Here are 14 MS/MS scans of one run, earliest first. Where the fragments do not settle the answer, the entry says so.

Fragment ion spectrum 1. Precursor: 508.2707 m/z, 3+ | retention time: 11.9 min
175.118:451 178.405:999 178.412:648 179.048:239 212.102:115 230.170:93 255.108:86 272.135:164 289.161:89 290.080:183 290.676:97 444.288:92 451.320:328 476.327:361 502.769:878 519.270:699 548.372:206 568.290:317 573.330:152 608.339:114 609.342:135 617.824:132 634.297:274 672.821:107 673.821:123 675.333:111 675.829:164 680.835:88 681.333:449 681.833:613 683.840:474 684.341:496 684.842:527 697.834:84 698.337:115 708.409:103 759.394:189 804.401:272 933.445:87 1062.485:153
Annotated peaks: y1+ = 175.12; y2-NH3+ = 272.14; y2+ = 289.16; b6++ = 502.77; y4+ = 519.27; b7++ = 568.29; b2-NH3+ = 573.33; b8++ = 617.82; y5+ = 634.30; b4-NH3+ = 759.39; y7+ = 804.40; y8+ = 933.45; y9+ = 1062.49
Interpretation: (tmtpro)-REEGLDMVNR
Estimated confidence: 99%
Lower-ranked matches: none close
Precursor error: +0.6 ppm

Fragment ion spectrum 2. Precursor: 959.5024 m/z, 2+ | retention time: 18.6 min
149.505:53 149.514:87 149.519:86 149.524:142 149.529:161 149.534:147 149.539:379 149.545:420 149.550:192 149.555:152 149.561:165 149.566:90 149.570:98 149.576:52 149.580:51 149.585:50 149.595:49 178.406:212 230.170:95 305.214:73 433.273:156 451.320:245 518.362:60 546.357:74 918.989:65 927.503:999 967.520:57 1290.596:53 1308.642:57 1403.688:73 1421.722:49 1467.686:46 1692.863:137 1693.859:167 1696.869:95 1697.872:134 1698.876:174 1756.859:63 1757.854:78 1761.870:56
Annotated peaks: whole tag = 305.21; b1+ = 433.27; y1+ = 451.32; a2+ = 518.36; b2+ = 546.36; parent-CH4SO++ = 927.50; y5+ = 967.52; b8-CH4SO+ = 1290.60; y8-CH4SO+ = 1308.64; b9-CH4SO+ = 1403.69; y9-CH4SO+ = 1421.72; b9+ = 1467.69
Interpretation: (tmtpro)-QIM(ox)EEC(cam)ENLK(tmtpro)
Estimated confidence: 90%
Lower-ranked matches: none close
Precursor error: +3.6 ppm
Organism: Homo sapiens

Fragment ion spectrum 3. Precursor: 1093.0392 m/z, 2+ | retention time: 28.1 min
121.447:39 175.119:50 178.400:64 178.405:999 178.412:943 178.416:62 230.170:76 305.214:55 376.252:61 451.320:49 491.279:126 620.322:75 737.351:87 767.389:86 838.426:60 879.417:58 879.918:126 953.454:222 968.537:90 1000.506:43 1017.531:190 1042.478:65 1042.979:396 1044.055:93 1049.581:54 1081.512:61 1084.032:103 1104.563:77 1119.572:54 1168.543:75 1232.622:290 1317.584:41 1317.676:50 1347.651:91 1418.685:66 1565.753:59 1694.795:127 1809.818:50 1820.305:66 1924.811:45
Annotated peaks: y1+ = 175.12; whole tag = 305.21; b1+ = 376.25; b2+ = 491.28; b3+ = 620.32; b4+ = 767.39; b5+ = 838.43; b6+ = 953.45; y10-NH3+ = 1000.51; y10+ = 1017.53; b7+ = 1081.51; parent-H2O++ = 1084.03; y11+ = 1104.56; b8+ = 1168.54; y12+ = 1232.62; y13+ = 1347.65; y14+ = 1418.69; y15+ = 1565.75; y16+ = 1694.80; y17+ = 1809.82
Interpretation: (tmtpro)-ADEFADQSPGNLSSSSLR
Estimated confidence: 99%
Lower-ranked matches: none close
Precursor error: +0.9 ppm
Organism: Homo sapiens

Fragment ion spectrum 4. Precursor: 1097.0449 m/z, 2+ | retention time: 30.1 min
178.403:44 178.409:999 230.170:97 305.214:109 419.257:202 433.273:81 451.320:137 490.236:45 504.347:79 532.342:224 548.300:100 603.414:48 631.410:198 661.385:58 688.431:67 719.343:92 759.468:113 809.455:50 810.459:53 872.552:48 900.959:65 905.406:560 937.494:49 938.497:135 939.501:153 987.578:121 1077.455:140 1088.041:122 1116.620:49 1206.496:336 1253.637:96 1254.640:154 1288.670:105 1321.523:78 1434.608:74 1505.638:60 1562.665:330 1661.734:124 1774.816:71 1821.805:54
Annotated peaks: whole tag = 305.21; b1+ = 419.26; y6+ = 490.24; a2+ = 504.35; b2+ = 532.34; a3+ = 603.41; b3+ = 631.41; b4+ = 688.43; y9+ = 719.34; b5+ = 759.47; b6+ = 872.55; y11+ = 905.41; b7+ = 987.58; y13+ = 1077.46; parent-H2O++ = 1088.04; b8+ = 1116.62; y14+ = 1206.50; b10+ = 1288.67; y15+ = 1321.52; y16+ = 1434.61; y17+ = 1505.64; y18+ = 1562.67; y19+ = 1661.73; y20+ = 1774.82
Interpretation: (tmtpro)-NLVGALDEGDGESAAGSGGGR
Estimated confidence: 90%
Lower-ranked matches: none close
Precursor error: +5.6 ppm
Organism: Homo sapiens

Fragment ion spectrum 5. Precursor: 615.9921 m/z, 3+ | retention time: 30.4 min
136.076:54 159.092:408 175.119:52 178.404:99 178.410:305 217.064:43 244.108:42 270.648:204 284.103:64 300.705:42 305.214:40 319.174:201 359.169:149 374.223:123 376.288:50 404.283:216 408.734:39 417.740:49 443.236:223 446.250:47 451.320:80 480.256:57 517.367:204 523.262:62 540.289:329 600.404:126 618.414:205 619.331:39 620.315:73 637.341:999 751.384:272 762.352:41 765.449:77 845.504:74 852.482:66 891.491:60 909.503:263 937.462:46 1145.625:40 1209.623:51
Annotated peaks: imm(W) = 159.09; y1+ = 175.12; int(GW) = 244.11; y5++ = 270.65; whole tag = 305.21; y6++ = 319.17; a1+ = 376.29; b1+ = 404.28; y4+ = 443.24; b2+ = 517.37; y5-NH3+ = 523.26; y5+ = 540.29; b3-H2O+ = 600.40; b3+ = 618.41; y6-NH3+ = 620.32; y6+ = 637.34; y7+ = 751.38; b4+ = 765.45; b6-CH4SO+ = 845.50; b5+ = 852.48; b6-H2O+ = 891.49; b6+ = 909.50; y8+ = 937.46; b8-CH4SO+ = 1145.63; b8+ = 1209.62
Interpretation: (tmtpro)-VLTM(ox)SGWNPPPGNR
Estimated confidence: 99%
Lower-ranked matches: none close
Precursor error: +0.9 ppm
Organism: Homo sapiens

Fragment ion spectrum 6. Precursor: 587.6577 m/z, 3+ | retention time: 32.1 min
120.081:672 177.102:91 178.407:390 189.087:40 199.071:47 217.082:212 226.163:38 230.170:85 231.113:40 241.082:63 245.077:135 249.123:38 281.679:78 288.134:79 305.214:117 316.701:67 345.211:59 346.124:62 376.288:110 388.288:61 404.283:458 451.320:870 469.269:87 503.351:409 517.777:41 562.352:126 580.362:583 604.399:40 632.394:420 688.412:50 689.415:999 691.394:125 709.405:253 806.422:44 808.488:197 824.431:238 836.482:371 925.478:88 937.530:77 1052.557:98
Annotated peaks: imm(F) = 120.08; int(TD-CO) = 189.09; int(TD-H2O) = 199.07; int(TD) = 217.08; y1++ = 226.16; int(FT-H2O) = 231.11; int(DE) = 245.08; int(FT) = 249.12; y2-H2O++ = 281.68; whole tag = 305.21; int(TDE) = 346.12; a1+ = 376.29; b1+ = 404.28; y1+ = 451.32; b2+ = 503.35; y2-H2O+ = 562.35; y2+ = 580.36; a3+ = 604.40; b3+ = 632.39; b4+ = 689.42; y3-H2O+ = 691.39; y3+ = 709.41; y4-H2O+ = 806.42; a5+ = 808.49; y4+ = 824.43; b5+ = 836.48; y5+ = 925.48; b6+ = 937.53; b7+ = 1052.56
Interpretation: (tmtpro)-VVEGFTDEEK(tmtpro)
Estimated confidence: 99%
Lower-ranked matches: none close
Precursor error: +1.3 ppm
Organism: Homo sapiens

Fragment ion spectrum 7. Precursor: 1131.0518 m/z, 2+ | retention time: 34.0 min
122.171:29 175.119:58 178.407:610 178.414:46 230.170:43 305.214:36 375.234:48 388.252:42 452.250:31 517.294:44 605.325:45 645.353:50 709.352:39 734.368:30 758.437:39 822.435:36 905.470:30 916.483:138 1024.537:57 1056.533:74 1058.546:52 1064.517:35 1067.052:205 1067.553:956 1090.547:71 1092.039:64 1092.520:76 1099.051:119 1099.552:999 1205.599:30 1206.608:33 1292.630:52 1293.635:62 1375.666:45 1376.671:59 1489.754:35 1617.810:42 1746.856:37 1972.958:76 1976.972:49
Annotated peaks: y1+ = 175.12; whole tag = 305.21; y3+ = 375.23; b1+ = 452.25; b2-CH4SO+ = 517.29; y5+ = 605.33; b3-CH4SO+ = 645.35; b3+ = 709.35; y6+ = 734.37; b4-CH4SO+ = 758.44; b4+ = 822.44; b5-CH4SO+ = 905.47; y9+ = 1092.52; parent-CH4SO++ = 1099.05; y10+ = 1205.60; y10+ 13C = 1206.61; y11+ = 1292.63; y11+ 13C = 1293.64; y12-CH4SO+ = 1375.67; y12-CH4SO+ 13C = 1376.67
Interpretation: (tmtpro)-M(ox)EQLM(ox)SITQEETESLR
Estimated confidence: 90%
Lower-ranked matches: none close
Precursor error: +0.1 ppm
Organism: Homo sapiens

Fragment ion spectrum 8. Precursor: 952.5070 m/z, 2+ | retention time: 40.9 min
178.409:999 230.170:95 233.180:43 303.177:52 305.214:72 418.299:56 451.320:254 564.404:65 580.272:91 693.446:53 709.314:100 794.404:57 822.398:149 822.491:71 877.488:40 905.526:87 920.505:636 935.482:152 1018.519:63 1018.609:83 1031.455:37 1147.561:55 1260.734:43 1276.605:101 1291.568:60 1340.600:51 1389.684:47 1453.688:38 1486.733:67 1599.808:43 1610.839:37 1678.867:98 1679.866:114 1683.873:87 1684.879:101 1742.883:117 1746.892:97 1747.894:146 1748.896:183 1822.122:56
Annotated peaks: whole tag = 305.21; y1+ = 451.32; y2+ = 564.40; b2+ = 580.27; y3+ = 693.45; b3+ = 709.31; a4+ = 794.40; b4+ = 822.40; y4+ = 822.49; y5-CH4SO+ = 905.53; parent-CH4SO++ = 920.51; b5+ = 935.48; b6-CH4SO+ = 1018.52; y6-CH4SO+ = 1018.61; b7-CH4SO+ = 1147.56; y8-CH4SO+ = 1260.73; b8-CH4SO+ = 1276.61; b8+ = 1340.60; b9-CH4SO+ = 1389.68; b9+ = 1453.69
Interpretation: (tmtpro)-C(cam)DEILM(ox)EEIK(tmtpro)
Estimated confidence: 99%
Lower-ranked matches: none close
Precursor error: +3.5 ppm
Organism: Homo sapiens

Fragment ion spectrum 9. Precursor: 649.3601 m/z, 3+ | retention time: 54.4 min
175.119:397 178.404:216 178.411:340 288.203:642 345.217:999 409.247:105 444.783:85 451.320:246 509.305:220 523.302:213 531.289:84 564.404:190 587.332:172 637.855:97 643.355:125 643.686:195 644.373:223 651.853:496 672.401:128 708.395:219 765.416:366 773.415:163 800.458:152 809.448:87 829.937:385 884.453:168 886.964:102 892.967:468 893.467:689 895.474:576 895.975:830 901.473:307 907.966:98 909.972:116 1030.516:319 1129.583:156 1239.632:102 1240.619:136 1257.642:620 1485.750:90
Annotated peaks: y1+ = 175.12; y2+ = 288.20; b3++ = 345.22; b4++ = 409.25; b6++ = 523.30; y4+ = 531.29; b7++ = 587.33; parent-H2O+++ = 643.36; parent-NH3+++ = 643.69; y5+ = 644.37; b8++ = 651.85; b3-NH3+ = 672.40; b9++ = 708.40; b10++ = 765.42; y6+ = 773.42; b4-NH3+ = 800.46; b11++ = 829.94; y7-NH3+ = 884.45; y7+ = 901.47; y8+ = 1030.52; y9+ = 1129.58; y10-H2O+ = 1239.63; y10-NH3+ = 1240.62; y10+ = 1257.64; y12+ = 1485.75
Interpretation: (tmtpro)-RLDQVEQELNELR
Estimated confidence: 99%
Lower-ranked matches: none close
Precursor error: +1.6 ppm
Organism: Homo sapiens

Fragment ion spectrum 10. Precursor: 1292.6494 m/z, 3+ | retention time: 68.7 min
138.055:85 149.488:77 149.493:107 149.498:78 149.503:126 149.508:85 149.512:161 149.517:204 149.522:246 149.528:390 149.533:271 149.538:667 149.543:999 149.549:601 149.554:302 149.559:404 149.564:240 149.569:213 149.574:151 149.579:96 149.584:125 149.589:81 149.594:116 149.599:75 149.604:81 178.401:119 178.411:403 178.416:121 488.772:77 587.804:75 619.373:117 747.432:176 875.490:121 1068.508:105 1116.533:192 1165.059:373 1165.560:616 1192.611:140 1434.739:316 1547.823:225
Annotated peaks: b3+ = 619.37; b4+ = 747.43; b5+ = 875.49; y20++ = 1116.53; y21++ = 1165.06; y21++ 13C = 1165.56; b8+ = 1192.61; b10+ = 1434.74; b11+ = 1547.82
Interpretation: (tmtpro)-TNVQQTTDLEIPPPGTPHSELLEEVEC(cam)TPSPR
Estimated confidence: 60%
Lower-ranked matches: other, probability 40%

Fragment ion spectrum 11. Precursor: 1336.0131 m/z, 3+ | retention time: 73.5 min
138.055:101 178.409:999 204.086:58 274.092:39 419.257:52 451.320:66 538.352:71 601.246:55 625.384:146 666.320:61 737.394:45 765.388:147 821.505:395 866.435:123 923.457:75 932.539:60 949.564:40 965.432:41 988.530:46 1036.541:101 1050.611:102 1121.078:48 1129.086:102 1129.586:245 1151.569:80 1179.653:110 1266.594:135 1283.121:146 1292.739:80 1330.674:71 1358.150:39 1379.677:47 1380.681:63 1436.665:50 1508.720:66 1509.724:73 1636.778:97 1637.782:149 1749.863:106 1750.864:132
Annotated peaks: b1+ = 419.26; y1+ = 451.32; y2+ = 538.35; int(PADTTD) = 601.25; y3+ = 625.38; b3+ = 666.32; a4+ = 737.39; b4+ = 765.39; y5+ = 821.51; b5+ = 866.44; b6+ = 923.46; y6-NH3+ = 932.54; y6+ = 949.56; b7+ = 1036.54; y7+ = 1050.61; y18++ = 1129.09; y18++ 13C = 1129.59; b8+ = 1151.57; y8+ = 1179.65; b9+ = 1266.59; y9+ = 1292.74; b10+ = 1379.68; b10+ 13C = 1380.68; b11+ = 1508.72; b11+ 13C = 1509.72; b12+ = 1636.78; b12+ 13C = 1637.78; b13+ = 1749.86; b13+ 13C = 1750.86
Interpretation: (tmtpro)-NC(cam)SVTGIDDLEQIPADTTDINHLETQPVSSK(tmtpro)
Estimated confidence: 99%
Lower-ranked matches: none close
Precursor error: +1.0 ppm
Organism: Homo sapiens

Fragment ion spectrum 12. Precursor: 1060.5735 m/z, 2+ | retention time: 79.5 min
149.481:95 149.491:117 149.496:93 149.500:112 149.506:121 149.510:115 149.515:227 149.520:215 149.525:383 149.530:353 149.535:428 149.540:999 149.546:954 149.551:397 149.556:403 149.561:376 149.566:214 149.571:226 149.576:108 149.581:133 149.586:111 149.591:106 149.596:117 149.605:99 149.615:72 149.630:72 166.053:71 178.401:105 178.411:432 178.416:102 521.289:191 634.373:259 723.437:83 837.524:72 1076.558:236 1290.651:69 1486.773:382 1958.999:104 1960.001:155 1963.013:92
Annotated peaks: b2+ = 521.29; b3+ = 634.37; y9+ = 1076.56; y11+ = 1290.65; y13+ = 1486.77
Interpretation: (tmtpro)-SELPVVDETTTLLNER
Estimated confidence: 90%
Lower-ranked matches: none close
Precursor error: -0.4 ppm
Organism: Homo sapiens

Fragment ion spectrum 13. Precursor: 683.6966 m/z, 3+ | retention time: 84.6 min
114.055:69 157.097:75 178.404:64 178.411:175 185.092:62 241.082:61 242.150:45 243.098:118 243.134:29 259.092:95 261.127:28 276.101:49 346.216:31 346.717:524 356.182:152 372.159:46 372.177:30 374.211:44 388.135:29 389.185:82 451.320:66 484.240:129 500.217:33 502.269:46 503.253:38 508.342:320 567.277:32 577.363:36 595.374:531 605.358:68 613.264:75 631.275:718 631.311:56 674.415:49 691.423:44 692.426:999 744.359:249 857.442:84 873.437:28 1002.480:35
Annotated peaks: b1+ = 114.06; int(PS-CO) = 157.10; int(PS) = 185.09; int(EE-H2O) = 241.08; int(LQ) = 242.15; b2+ = 243.10; int(EL) = 243.13; int(EE) = 259.09; int(M(ox)L) = 261.13; int(QM(ox)) = 276.10; y4++ = 346.72; b3+ = 356.18; int(LEE) = 372.18; int(M(ox)LL) = 374.21; int(EEE) = 388.14; int(LQM(ox)) = 389.19; y1+ = 451.32; b4+ = 484.24; int(LQM(ox)L) = 502.27; int(M(ox)LLE) = 503.25; y2+ = 508.34; b5-CH4SO+ = 567.28; y3-H2O+ = 577.36; y3+ = 595.37; b5-H2O+ = 613.26; b5+ = 631.28; y4-H2O+ = 674.42; y4+ = 692.43; b6+ = 744.36; b7+ = 857.44
Interpretation: (ac)-AELQM(ox)LLEEEIPSGK(tmtpro)
Estimated confidence: 99%
Lower-ranked matches: none close
Precursor error: +0.4 ppm
Organism: Homo sapiens

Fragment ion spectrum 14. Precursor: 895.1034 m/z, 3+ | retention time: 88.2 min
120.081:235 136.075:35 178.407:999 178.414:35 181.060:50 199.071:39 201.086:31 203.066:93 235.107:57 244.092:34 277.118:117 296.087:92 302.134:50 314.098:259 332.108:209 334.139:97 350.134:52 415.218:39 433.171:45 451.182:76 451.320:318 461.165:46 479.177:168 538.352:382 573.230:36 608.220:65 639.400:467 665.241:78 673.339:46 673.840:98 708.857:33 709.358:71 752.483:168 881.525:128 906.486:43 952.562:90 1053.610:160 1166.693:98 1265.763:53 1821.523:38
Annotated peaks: imm(F) = 120.08; imm(Y) = 136.08; b2-H2O+ = 199.07; int(AE) = 201.09; int(SD) = 203.07; int(QD) = 244.09; int(FE) = 277.12; int(TAE) = 302.13; b3-H2O+ = 314.10; b3+ = 332.11; int(FEG) = 334.14; int(SDF) = 350.13; int(LTAE) = 415.22; a4+ = 451.18; y1+ = 451.32; b4-H2O+ = 461.17; b4+ = 479.18; y2+ = 538.35; b5+ = 608.22; y3+ = 639.40; b6+ = 665.24; y4+ = 752.48; y5+ = 881.53; y6+ = 952.56; y7+ = 1053.61; y8+ = 1166.69; y9+ = 1265.76
Interpretation: (ac)-SSDFEGYEQDFAVLTAEITSK(tmtpro)
Estimated confidence: 99%
Lower-ranked matches: none close
Precursor error: +0.4 ppm
Organism: Homo sapiens

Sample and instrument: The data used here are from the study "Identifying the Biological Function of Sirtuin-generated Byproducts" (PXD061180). The sample was sourced from Homo sapiens. The proteins underwent trypsin digestion. Recorded with HCD fragmentation (instrument: Orbitrap Fusion Lumos).